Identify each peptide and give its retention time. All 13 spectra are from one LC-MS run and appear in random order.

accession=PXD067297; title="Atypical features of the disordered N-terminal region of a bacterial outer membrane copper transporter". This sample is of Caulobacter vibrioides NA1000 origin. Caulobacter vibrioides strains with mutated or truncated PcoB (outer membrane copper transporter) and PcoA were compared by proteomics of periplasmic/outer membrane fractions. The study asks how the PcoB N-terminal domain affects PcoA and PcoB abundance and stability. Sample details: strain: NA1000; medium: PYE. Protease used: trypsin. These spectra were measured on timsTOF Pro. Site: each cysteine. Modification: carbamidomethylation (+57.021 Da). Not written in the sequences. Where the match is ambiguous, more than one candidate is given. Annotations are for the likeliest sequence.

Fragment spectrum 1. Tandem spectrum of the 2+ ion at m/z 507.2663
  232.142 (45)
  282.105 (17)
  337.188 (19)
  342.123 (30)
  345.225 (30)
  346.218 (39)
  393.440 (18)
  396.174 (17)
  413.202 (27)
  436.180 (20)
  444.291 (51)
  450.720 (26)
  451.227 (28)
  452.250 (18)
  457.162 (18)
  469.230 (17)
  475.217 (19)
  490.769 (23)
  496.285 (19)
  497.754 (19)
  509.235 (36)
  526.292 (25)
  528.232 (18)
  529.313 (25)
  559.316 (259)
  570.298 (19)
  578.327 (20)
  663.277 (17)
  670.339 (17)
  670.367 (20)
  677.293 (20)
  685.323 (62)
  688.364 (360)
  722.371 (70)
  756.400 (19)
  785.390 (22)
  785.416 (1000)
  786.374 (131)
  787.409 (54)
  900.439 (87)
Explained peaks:
232.142,y2 +GR
345.225,y3 +L
444.291,y4 +V
559.316,y5 +D
688.364,y6 +E
785.416,y7 +P
900.439,y8 +D
450.720,y8^2
670.339,y6-18
Match: IDPEDVLGR
Confidence in the match: 99%
Not ruled out: nothing close
RT: 34.1 min

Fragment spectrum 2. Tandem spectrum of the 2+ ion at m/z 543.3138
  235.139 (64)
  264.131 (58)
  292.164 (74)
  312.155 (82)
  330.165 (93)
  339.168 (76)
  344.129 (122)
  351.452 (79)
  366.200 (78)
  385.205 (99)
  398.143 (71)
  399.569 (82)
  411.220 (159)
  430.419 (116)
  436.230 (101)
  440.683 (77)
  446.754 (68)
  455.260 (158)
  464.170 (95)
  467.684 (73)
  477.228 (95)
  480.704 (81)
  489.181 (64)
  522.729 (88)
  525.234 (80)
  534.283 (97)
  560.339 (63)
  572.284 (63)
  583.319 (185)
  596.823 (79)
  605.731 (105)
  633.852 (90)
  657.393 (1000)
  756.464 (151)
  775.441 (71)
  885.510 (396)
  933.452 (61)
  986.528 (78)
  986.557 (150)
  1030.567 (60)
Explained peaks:
560.339,y6
657.393,y7 +P
756.464,y8 +V
885.510,y9 +E
986.557,y10 +T
330.165,b3 +VTE
312.155,b3-18
411.220,b4-18
Match: VTEVPVLGSGK
Confidence in the match: 99%
Not ruled out: nothing close
RT: 29.4 min

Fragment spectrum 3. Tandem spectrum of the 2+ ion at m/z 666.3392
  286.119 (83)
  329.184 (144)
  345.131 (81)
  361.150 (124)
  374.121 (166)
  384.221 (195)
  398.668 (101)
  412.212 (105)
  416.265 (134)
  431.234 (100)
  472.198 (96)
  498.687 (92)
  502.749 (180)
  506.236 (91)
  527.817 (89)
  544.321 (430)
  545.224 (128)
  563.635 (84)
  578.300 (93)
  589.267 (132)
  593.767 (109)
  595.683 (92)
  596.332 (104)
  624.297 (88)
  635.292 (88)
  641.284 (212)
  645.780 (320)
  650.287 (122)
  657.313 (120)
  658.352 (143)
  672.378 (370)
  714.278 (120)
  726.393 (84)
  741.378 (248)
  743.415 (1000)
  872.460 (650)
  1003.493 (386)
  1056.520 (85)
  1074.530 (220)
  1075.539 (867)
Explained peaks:
416.265,y3 +IQR
544.321,y4 +Q
672.378,y5 +Q
743.415,y6 +A
872.460,y7 +E
1003.493,y8 +M
1074.530,y9 +A
329.184,b4
589.267,b6 +ME
726.393,y6-17
1056.520,y9-18
578.300,y10-18^2
Match: SAVAMEAQQIQR
Confidence in the match: 99%
Not ruled out: nothing close
RT: 22.3 min

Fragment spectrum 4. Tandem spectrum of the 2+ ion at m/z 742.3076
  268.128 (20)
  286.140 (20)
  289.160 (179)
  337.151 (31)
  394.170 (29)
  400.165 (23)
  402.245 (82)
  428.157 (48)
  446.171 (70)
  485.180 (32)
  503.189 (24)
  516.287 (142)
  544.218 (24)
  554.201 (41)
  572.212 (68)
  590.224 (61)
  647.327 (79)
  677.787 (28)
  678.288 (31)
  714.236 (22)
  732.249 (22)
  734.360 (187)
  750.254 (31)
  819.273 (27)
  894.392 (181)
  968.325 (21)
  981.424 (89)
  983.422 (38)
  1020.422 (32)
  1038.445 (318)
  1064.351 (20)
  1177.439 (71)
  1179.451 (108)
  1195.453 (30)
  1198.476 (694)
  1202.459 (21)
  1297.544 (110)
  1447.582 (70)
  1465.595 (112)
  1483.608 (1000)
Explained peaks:
289.160,y3 +GGR
402.245,y4 +I
516.287,y5 +N
647.327,y6 +M
734.360,y7 +S
894.392,y8 +C
981.424,y9 +S
1038.445,y10 +G
1198.476,y11 +C
1297.544,y12 +V
677.787,y13^2 +G
286.140,b3 +EGV
446.171,b4 +C
503.189,b5 +G
590.224,b6 +S
750.254,b7 +C
968.325,b9 +SM
1195.453,b11 +NI
268.128,b3-18
428.157,b4-18
485.180,b5-18
572.212,b6-18
732.249,b7-18
819.273,b8-18
1064.351,b10-18
1177.439,b11-18
1483.608,p
678.288,y13^2 M+1
Match: EGVCGSCSMNIGGR
Confidence in the match: 99%
Not ruled out: nothing close
RT: 22.1 min

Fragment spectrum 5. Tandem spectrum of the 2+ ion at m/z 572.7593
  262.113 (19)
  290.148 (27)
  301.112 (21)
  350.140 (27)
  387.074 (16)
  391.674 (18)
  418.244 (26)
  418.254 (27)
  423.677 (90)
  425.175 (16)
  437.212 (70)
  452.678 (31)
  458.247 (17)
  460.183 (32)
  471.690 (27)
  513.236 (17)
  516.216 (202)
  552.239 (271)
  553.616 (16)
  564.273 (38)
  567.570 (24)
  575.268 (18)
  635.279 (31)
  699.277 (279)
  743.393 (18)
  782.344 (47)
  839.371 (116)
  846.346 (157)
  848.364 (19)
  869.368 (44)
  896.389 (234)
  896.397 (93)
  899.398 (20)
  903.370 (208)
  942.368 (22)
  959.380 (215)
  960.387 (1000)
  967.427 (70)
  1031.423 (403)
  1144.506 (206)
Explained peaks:
290.148,y2 +DR
437.212,y3 +F
552.239,y4 +D
699.277,y5 +M[+15.9949]
350.140,y5^2
846.346,y6 +F
423.677,y6^2
903.370,y7 +G
960.387,y8 +G
1031.423,y9 +A
516.216,y9^2
635.279,y5-64
782.344,y6-64
391.674,y6-64^2
839.371,y7-64
896.389,y8-64
942.368,y8-18
471.690,y8-18^2
967.427,y9-64
575.268,b6-18
1144.506,p
Match: IAGGFM[+15.9949]DFDR
Confidence in the match: 99%
Not ruled out: nothing close
RT: 30.3 min

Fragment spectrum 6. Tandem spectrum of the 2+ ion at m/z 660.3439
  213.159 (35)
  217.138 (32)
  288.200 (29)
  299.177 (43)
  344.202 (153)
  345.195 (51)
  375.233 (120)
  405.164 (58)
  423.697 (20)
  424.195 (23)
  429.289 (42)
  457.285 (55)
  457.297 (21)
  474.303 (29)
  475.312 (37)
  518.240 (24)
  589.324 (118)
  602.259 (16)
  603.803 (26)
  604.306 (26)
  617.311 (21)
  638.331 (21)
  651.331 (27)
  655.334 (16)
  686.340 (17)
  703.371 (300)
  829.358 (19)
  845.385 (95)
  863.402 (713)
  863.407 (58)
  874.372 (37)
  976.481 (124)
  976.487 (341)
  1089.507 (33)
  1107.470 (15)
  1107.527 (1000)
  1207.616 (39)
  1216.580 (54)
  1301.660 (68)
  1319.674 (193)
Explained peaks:
288.200,y2 +LR
375.233,y3 +S
474.303,y4 +V
589.324,y5 +D
703.371,y6 +N
863.402,y7 +C
976.487,y8 +L
1107.527,y9 +M
603.803,y10^2 +V
213.159,b2 +LV
344.202,b3 +M
457.285,b4 +L
617.311,b5 +C
686.340,y6-17
845.385,y7-18
423.697,y7-17^2
1089.507,y9-18
829.358,b7-17
429.289,a4
651.331,p-18^2
1319.674,p
405.164,int(MLC)
604.306,y10^2 M+1
Match: LVMLCNDVSLR
Confidence in the match: 99%
Not ruled out: nothing close
RT: 38.4 min

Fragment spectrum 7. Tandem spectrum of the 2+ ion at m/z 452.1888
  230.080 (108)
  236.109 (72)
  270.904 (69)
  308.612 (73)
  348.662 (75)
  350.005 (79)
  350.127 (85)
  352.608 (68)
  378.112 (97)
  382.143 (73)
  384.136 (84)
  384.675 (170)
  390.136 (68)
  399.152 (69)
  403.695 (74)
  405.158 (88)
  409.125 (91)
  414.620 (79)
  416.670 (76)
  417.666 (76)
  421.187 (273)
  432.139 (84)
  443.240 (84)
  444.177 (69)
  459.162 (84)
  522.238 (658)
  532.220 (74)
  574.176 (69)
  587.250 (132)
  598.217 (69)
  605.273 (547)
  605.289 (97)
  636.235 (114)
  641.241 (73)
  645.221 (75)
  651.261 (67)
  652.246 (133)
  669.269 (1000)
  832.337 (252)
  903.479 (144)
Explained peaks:
421.187,y3 +CNK
522.238,y4 +T
669.269,y5 +M[+15.9949]
832.337,y6 +Y
416.670,y6^2
382.143,b3 +AYM[+15.9949]
605.273,y5-64
651.261,y5-18
652.246,y5-17
Match: AYM[+15.9949]TCNK
Confidence in the match: 99%
Not ruled out: nothing close
RT: 6.8 min

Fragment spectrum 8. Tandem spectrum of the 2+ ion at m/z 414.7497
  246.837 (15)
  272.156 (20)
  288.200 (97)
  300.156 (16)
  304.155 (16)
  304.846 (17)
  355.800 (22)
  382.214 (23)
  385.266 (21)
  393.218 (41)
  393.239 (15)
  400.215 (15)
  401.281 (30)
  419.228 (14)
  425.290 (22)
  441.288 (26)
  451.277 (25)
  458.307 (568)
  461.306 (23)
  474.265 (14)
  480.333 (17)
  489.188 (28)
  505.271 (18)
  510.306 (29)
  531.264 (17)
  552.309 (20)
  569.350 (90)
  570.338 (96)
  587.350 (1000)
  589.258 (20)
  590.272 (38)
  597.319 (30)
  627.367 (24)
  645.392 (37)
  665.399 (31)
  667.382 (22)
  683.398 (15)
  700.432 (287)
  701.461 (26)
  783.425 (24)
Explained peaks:
288.200,y2 +IR
401.281,y3 +L
458.307,y4 +G
587.350,y5 +E
700.432,y6 +L
441.288,y4-17
683.398,y6-17
300.156,int(LEG)
Match: GALEGLIR
Confidence in the match: 99%
Not ruled out: nothing close
RT: 33.5 min

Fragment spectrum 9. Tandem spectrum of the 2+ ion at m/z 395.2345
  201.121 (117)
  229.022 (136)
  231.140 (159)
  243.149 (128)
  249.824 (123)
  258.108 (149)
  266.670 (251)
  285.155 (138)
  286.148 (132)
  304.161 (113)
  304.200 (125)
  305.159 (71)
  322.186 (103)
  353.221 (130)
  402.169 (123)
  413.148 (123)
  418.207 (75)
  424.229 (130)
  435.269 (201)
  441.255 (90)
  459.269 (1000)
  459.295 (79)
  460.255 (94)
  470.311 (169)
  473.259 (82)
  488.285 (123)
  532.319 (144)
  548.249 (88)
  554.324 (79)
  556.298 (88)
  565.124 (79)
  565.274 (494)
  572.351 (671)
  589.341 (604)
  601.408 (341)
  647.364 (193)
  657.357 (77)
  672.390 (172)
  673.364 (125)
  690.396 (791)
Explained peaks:
322.186,y2 +FR
435.269,y3 +L
532.319,y4 +P
266.670,y4^2
589.341,y5 +G
690.396,y6 +T
201.121,b2 +VT
305.159,y2-17
672.390,y6-18
673.364,y6-17
Match: VTGPLFR
Confidence in the match: 99%
Not ruled out: nothing close
RT: 28.1 min

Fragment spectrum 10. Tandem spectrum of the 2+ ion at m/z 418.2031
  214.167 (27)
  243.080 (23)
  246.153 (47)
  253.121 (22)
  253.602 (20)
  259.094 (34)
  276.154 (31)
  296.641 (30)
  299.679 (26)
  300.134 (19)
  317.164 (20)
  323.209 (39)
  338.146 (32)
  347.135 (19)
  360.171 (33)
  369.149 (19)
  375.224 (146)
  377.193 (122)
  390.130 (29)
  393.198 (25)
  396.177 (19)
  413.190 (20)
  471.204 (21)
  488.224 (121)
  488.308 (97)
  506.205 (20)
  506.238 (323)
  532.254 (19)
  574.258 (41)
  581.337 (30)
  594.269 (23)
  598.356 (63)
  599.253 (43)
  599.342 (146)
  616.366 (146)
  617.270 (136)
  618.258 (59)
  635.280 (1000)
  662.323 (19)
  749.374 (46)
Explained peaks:
246.153,y2 +AR
377.193,y3 +M
506.238,y4 +E
635.280,y5 +E
360.171,y3-17
488.224,y4-18
617.270,y5-18
618.258,y5-17
259.094,int(EE)
390.130,int(EEM)
Match: SLEEMAR
Confidence in the match: 99%
Not ruled out: nothing close
RT: 17.6 min

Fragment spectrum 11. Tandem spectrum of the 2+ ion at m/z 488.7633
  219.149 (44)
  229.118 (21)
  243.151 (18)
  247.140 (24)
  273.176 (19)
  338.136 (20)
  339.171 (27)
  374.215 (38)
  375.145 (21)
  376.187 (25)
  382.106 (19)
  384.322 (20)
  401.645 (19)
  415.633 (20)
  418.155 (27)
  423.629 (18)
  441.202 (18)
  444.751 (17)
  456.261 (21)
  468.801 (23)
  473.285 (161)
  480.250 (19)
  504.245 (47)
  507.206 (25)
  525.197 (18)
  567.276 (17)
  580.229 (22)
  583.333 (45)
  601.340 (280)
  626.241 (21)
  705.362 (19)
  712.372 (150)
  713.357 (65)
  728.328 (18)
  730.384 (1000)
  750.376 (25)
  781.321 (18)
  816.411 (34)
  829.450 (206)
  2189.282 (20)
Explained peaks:
374.215,y3 +QAR
473.285,y4 +V
601.340,y5 +Q
730.384,y6 +E
829.450,y7 +V
247.140,b2 +FV
376.187,b3 +E
504.245,b4 +Q
456.261,y4-17
712.372,y6-18
713.357,b6-18
219.149,a2
480.250,p-17^2
229.118,int(VE)
Match: FVEQVQAR
Confidence in the match: 99%
Not ruled out: nothing close
RT: 17.3 min

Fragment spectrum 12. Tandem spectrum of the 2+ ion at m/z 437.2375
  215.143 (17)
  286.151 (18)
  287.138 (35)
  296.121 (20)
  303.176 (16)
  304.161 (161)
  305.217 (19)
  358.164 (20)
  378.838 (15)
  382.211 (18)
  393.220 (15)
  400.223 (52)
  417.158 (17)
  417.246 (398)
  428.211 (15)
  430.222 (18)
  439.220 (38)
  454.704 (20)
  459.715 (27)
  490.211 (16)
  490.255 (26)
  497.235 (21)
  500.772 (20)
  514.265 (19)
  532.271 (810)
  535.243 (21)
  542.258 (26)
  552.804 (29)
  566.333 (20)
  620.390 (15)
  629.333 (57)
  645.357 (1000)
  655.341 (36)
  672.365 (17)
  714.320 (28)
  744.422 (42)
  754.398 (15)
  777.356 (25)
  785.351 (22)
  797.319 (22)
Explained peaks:
304.161,y2 +ER
417.246,y3 +L
532.271,y4 +D
645.357,y5 +L
744.422,y6 +V
286.151,y2-18
287.138,y2-17
400.223,y3-17
514.265,y4-18
439.220,b4-18
358.164,int(DLE)
Match: EVLDLER
Confidence in the match: 99%
Not ruled out: nothing close
RT: 26.8 min

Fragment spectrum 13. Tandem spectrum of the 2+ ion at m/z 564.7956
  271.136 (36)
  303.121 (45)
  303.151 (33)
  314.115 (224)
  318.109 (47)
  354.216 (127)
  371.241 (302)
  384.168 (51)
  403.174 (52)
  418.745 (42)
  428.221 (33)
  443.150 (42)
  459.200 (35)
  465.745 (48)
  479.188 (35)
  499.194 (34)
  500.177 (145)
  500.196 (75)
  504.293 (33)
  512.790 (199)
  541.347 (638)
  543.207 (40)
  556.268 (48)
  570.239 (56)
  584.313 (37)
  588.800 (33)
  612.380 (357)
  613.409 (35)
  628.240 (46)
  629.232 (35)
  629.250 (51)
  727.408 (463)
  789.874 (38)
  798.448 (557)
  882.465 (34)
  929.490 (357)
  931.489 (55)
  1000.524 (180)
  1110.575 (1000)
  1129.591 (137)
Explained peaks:
371.241,y3 +PVR
541.347,y5 +GI
612.380,y6 +A
727.408,y7 +D
798.448,y8 +A
929.490,y9 +M
1000.524,y10 +A
354.216,y3-17
314.115,b3-17
384.168,b4-18
499.194,b5-18
500.177,b5-17
570.239,b6-18
628.240,b7-17
303.151,a3
Match: QAMADAGIPVR
Confidence in the match: 99%
Not ruled out: nothing close
RT: 26.1 min